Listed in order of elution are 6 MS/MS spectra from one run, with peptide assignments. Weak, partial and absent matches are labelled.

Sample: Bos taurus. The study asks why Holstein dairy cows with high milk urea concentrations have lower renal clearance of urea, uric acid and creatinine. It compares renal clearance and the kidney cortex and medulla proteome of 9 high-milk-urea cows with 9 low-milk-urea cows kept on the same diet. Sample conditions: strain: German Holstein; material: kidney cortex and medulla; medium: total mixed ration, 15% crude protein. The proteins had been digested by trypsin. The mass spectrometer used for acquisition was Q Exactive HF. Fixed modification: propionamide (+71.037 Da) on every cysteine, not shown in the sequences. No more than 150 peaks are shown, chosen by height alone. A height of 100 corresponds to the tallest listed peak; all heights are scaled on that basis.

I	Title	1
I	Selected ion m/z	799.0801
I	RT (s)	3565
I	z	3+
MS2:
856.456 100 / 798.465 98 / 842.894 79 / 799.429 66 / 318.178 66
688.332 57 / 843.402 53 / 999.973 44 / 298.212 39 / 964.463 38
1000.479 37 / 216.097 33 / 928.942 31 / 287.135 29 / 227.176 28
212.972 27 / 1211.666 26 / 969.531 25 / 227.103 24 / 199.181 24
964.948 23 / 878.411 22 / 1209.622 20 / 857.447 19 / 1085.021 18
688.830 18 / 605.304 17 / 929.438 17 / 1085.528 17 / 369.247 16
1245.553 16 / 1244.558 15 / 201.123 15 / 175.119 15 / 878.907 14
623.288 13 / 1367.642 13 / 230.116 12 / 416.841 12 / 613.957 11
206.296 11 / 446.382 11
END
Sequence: LLAVAATAPPDAPNREEVFDE(+14.02)R, probability 35%
Observed mass: 2394.218 Da
Peak annotations:
  842.894 y14^2+
  318.178 y2
  688.332 y11^2+
  843.402 y14^2+ isotope
  999.973 y18^2+
  298.212 b3
  964.463 y17^2+
  1000.479 y18^2+ isotope
  928.942 y16^2+
  227.176 b2
  199.181 a2
  878.411 y15^2+
  1085.021 y20^2+
  688.830 y11^2+ isotope
  929.438 y16^2+ isotope
  1085.528 y20^2+ isotope
  175.119 y1
  878.907 y15^2+ isotope

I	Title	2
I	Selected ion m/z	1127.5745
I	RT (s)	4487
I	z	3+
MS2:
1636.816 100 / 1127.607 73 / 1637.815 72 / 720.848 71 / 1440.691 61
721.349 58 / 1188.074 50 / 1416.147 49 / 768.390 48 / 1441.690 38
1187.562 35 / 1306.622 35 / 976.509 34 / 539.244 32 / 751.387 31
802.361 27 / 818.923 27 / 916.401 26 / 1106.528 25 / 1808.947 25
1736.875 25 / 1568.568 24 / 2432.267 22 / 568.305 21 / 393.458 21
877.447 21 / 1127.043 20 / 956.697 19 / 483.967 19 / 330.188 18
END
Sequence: AEPQVTAAPQPSEPQLVPVPSININPEDAENK isolated at M+1, probability 60%
Observed mass: 3379.702 Da (M+1 peak)
Peak annotations:
  1636.816 y15
  1637.815 y15 isotope
  720.848 y13^2+
  1440.691 y13
  721.349 y13^2+ isotope
  768.390 b8
  1441.690 y13 isotope
  1306.622 b13
  539.244 internal PQPSE
  802.361 y7
  818.923 y15^2+
  916.401 y8
  568.305 internal PQVTAA

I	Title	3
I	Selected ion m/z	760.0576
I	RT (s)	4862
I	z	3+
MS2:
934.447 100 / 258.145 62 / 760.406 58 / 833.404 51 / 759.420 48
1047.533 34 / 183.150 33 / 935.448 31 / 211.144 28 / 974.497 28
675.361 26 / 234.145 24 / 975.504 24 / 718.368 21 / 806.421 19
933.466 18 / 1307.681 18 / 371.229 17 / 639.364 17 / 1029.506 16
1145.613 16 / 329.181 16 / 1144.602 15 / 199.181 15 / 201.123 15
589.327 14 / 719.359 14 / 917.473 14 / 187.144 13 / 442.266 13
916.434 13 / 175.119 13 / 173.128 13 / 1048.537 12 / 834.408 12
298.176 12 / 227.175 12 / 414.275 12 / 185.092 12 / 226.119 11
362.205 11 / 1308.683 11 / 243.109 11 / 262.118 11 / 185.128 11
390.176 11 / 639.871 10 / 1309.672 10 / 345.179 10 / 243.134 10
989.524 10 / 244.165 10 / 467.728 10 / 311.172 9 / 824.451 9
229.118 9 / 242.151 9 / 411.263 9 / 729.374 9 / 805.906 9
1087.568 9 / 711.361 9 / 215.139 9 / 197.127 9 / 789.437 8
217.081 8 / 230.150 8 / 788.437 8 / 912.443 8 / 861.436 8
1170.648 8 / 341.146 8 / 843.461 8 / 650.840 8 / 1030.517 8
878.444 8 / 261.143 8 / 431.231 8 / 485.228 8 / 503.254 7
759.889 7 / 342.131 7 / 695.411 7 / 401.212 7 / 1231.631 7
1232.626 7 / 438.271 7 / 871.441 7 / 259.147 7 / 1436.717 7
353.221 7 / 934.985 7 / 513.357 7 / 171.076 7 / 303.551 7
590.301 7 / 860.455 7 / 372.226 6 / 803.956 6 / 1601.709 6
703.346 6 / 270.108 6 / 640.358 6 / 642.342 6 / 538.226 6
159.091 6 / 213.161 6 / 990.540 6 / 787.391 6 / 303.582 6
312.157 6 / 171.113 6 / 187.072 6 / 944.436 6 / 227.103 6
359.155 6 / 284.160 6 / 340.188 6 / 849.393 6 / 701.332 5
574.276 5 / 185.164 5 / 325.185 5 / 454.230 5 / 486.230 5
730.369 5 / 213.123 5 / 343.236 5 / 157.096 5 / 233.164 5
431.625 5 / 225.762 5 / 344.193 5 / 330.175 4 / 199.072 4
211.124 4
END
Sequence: SGILAAESIFNQLTN(+0.98)ENLQSK, probability 90%
Protein match: Electron transfer flavoprotein-ubiquinone oxidoreductase, mitochondrial (ETFDH, Q2KIG0)
Residues: 406-426
Observed mass: 2277.151 Da
Residues whose order the peaks leave open: S1-I3, A6-E7, N11-Q12, N17-L18, S20-K21
Peak annotations:
  934.447 y8
  258.145 b3
  833.404 y7
  1047.533 y9
  935.448 y8 isotope
  234.145 y2
  718.368 y6
  371.229 b4
  1029.506 y9-H2O
  329.181 internal LQS
  589.327 y5
  442.266 b5
  916.434 y8-H2O
  1048.537 y9 isotope
  834.408 y7 isotope
  362.205 y3
  390.176 internal FNQ
  345.179 y3-NH3
  989.524 b10
  467.728 y8^2+
  311.172 internal LQS-H2O
  824.451 b9-H2O
  729.374 b8
  1087.568 y20-NH3^2+
  711.361 b8-H2O
  230.150 a3
  1030.517 y9-H2O isotope
  1231.631 b12
  1232.626 b12 isotope
  259.147 b3 isotope
  1436.717 y12
  353.221 b4-H2O
  642.342 b7
  359.155 internal AAES
  701.332 y6-NH3
  343.236 a4
  344.193 y3-H2O

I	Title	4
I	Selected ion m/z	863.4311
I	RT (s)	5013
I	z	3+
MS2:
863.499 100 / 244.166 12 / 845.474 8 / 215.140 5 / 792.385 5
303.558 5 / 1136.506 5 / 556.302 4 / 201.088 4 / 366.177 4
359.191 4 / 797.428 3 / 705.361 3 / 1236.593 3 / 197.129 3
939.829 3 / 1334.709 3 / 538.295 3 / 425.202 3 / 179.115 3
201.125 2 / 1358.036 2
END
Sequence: ELEALIQNLDNVVEDCM(+15.99)LVDPK isolated at M+1, probability 55%
Observed mass: 2587.271 Da (M+1 peak)
Peak annotations:
  244.166 y2
  215.140 a2
  1136.506 y9
  556.302 b5
  201.088 internal EA
  359.191 y3
  797.428 b7
  1236.593 b11-NH3
  1334.709 b12-H2O
  538.295 b5-H2O
  425.202 b4-H2O

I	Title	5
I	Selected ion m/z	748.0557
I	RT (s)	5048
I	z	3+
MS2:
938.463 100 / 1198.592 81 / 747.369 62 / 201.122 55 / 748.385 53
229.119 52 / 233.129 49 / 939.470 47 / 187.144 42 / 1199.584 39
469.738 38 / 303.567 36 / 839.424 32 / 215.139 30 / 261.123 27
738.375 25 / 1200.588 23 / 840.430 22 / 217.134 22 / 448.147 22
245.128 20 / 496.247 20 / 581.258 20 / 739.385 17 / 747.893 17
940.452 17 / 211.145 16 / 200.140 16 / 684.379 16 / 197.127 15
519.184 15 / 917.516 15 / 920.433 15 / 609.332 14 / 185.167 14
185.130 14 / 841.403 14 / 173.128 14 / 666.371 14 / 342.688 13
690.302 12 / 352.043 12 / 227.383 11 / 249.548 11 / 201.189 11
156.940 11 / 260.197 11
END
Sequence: VEPFASVLSLPYPFISEMSK isolated at M+1, probability 90%
Protein match: Large ribosomal subunit protein uL1m (MRPL1, A6QPQ5)
Residues: 137-156
Observed mass: 2241.145 Da (M+1 peak)
Residues whose order the peaks leave open: V1-E2, P3-L10, P11-Y12, F14-I15, S16-K20
Peak annotations:
  938.463 y8
  1198.592 y10
  201.122 a2
  229.119 b2
  939.470 y8 isotope
  1199.584 y10 isotope
  469.738 y8^2+
  1200.588 y10 2nd isotope
  581.258 y5
  841.403 y7

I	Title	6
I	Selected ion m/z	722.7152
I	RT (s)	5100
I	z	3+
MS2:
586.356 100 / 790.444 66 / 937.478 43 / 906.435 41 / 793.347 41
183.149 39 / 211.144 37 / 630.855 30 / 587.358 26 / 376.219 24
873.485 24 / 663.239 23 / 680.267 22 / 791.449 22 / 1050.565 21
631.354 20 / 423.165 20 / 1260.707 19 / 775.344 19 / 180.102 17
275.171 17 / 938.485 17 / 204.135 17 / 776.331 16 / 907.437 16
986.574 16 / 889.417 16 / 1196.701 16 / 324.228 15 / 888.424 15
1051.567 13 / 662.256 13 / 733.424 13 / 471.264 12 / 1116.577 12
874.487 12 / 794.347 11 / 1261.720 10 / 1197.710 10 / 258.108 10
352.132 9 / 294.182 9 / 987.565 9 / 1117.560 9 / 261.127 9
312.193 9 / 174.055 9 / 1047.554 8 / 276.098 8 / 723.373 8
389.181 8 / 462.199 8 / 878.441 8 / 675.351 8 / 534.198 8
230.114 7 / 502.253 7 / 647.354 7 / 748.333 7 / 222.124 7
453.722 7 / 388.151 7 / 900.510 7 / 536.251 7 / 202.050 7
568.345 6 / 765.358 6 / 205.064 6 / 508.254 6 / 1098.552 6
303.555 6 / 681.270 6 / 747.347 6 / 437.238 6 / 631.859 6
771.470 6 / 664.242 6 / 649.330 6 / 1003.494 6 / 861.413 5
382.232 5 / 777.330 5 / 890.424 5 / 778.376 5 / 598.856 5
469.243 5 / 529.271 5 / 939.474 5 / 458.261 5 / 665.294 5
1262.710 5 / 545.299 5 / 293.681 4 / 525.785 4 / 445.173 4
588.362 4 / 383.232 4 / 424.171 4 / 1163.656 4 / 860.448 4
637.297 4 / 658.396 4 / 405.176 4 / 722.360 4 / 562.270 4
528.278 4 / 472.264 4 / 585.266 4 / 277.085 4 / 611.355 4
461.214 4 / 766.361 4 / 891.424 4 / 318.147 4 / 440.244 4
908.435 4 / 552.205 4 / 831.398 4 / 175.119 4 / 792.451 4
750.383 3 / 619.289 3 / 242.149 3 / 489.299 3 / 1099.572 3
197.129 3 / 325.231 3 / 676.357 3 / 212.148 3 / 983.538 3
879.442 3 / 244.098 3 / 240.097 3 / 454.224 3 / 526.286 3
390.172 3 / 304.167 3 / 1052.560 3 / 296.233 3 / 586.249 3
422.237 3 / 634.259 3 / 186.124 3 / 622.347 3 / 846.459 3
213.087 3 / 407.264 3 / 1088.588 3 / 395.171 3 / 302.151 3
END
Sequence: QEFGW(+31.99)ILPLLM(+15.99)GFPLTAGK, probability 90%
Protein match: Carboxylic ester hydrolase (BREH1, Q5MYB8)
Residues: 352-370
Observed mass: 2165.124 Da
Residues whose order the peaks leave open: Q1-E2, G18-K19
Peak annotations:
  586.356 y6
  790.444 y8
  937.478 y9
  906.435 b7
  793.347 b6
  183.149 internal LP-CO
  211.144 internal LP
  630.855 y12^2+
  587.358 y6 isotope
  376.219 y4
  873.485 y9-CH4SO
  663.239 b5-NH3
  680.267 b5
  791.449 y8 isotope
  1050.565 y10
  631.354 y12^2+ isotope
  423.165 internal FGW(+31.99)
  1260.707 y12
  775.344 b6-H2O
  180.102 y4-NH3^2+
  275.171 y3
  938.485 y9 isotope
  204.135 y2
  776.331 b6-NH3
  907.437 b7 isotope
  889.417 b7-NH3
  1196.701 y12-CH4SO
  324.228 internal ILP
  888.424 b7-H2O
  1051.567 y10 isotope
  662.256 b5-H2O
  733.424 y7
  471.264 internal PLLM(+15.99)
  1116.577 b9
  874.487 y9-CH4SO isotope
  794.347 b6 isotope
  1261.720 y12 isotope
  1197.710 y12-CH4SO isotope
  258.108 b2
  352.132 internal M(+15.99)GF
  294.182 internal PLT-H2O
  261.127 internal LM(+15.99)
  312.193 internal PLT
  276.098 internal GW(+31.99)
  389.181 internal GW(+31.99)I
  462.199 b4
  878.441 a7
  675.351 internal PLLM(+15.99)GF
  230.114 a2
  388.151 b3-NH3
  536.251 internal FGW(+31.99)I
  568.345 y6-H2O
  765.358 a6
  205.064 internal M(+15.99)G
  1098.552 b9-H2O
  681.270 b5 isotope
  631.859 y12^2+ 2nd isotope
  664.242 b5-NH3 isotope
  1003.494 b8
  777.330 b6-NH3 isotope
  890.424 b7-NH3 isotope
  598.856 y12-CH4SO^2+
  469.243 y9^2+
  293.681 y6^2+
  525.785 y10^2+
  445.173 b4-NH3
  588.362 y6 2nd isotope
  383.232 internal PLTA
  424.171 internal FGW(+31.99) isotope
  1163.656 y11
  405.176 b3
  472.264 internal PLLM(+15.99) isotope
  766.361 a6 isotope
  891.424 b7-NH3 2nd isotope
  318.147 internal LM(+15.99)G
  908.435 b7 2nd isotope
  552.205 internal EFGW(+31.99)
  792.451 y8 2nd isotope
  489.299 y5
  325.231 internal ILP isotope
  676.357 internal PLLM(+15.99)GF isotope
  212.148 internal LP isotope
  879.442 a7 isotope
  240.097 b2-H2O
  526.286 y10^2+ isotope
  186.124 y2-H2O
  622.347 y12-NH3^2+
  302.151 internal GFP